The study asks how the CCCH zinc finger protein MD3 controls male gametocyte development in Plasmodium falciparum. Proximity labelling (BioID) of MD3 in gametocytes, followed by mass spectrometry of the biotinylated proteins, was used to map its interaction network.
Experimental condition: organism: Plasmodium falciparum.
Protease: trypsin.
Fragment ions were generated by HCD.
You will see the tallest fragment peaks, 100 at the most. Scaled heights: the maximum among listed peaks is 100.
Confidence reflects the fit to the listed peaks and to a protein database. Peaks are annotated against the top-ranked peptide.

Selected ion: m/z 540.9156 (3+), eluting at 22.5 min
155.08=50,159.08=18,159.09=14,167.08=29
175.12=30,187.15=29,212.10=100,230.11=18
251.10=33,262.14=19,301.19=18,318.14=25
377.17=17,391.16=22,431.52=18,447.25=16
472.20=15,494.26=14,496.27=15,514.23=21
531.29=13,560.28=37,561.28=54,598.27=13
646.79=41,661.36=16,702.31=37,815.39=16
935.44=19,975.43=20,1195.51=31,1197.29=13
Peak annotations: 212.10 b3-18; 155.08 internal PG; 646.79 y11(2+); 702.31 y6; 1195.51 y10; 318.14 internal PGY; 514.23 y4; 975.43 y8; 262.14 y2; 159.08 b2; 230.11 b3; 377.17 y3; 815.39 y7; 598.27 y10(2+)
Shortlist:
#1 GTAVPGYC[Carbamidomethyl]LSTHDDK	0.99
Mods: carbamidomethylation on C8
Molecular formula: C68H105N19O25S
Theoretical neutral mass: 1619.7250 Da
Precursor error: -0.0 ppm
Observed mass: 1619.725 Da
Residues the ladder does not order: G1-T2, G6-Y7, S10-T11, D14-K15